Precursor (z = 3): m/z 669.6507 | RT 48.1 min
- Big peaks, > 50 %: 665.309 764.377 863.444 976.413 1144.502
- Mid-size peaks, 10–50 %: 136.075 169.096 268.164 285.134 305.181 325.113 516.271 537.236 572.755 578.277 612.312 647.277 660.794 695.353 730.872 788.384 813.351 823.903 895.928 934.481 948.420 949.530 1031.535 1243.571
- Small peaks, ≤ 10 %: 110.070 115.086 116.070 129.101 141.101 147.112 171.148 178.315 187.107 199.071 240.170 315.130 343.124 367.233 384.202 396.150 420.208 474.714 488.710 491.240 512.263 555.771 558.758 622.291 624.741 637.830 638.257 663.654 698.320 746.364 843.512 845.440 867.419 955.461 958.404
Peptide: FHVQGEDYPAVVSSADGTK
Confidence: confident
Close rivals: none
Mods: none; Chemical formula: C88H131N23O31; Theoretical neutral mass: 2005.9381 Da; Precursor error: -3.9 ppm; Backbone bonds with an ion: 15 of 18; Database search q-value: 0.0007; Protein: Pyridoxal phosphate-dependent transferase (FGENESH: predicted gene_15.60, A0A0K3CPL2); Location: 43-61; Organism: Rhodotorula toruloides; Order not shown by the fragments: F1-H2, G5-E6, G17-T18
Fragment assignments: 147.112 (y(1)), 305.181 (y(3)), 420.208 (y(4)), 491.240 (y(5)), 578.277 (y(6)), 665.309 (y(7)), 764.377 (y(8)), 863.444 (y(9)), 934.481 (y(10)), 1031.535 (y(11)), 516.271 (y(11)^2), 285.134 (b(2)), 384.202 (b(3)), 512.263 (b(4)), 698.320 (b(6)), 813.351 (b(7)), 976.413 (b(8)), 488.710 (b(8)^2), 537.236 (b(9)^2), 1144.502 (b(10)), 572.755 (b(10)^2), 1243.571 (b(11)), 622.291 (b(11)^2), 129.101 (y(1)-18), 116.070 (y(2)-17^2), 746.364 (y(8)-18), 845.440 (y(9)-18), 958.404 (b(8)-18), 948.420 (a(8)), 663.654 (parent-18^3), 141.101 (int(PA-28)), 169.096 (int(PA)), 187.107 (int(VS)), 268.164 (int(PAV)), 315.130 (int(QGE)), 367.233 (int(PAVV)), 110.070 (Imm-H), 136.075 (Imm-Y)

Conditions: Species in the dataset: Yarrowia lipolytica and Rhodotorula toruloides. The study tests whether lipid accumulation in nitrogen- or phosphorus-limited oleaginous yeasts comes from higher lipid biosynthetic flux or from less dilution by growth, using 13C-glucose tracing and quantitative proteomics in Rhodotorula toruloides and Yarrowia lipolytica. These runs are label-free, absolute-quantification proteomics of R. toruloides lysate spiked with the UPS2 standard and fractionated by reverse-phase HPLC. Recorded for this sample: strain: IFO0880; material: cells; method: label-free data-dependent acquisition, Orbitrap Fusion Lumos. enzyme=trypsin. Fragmentation mode: HCD.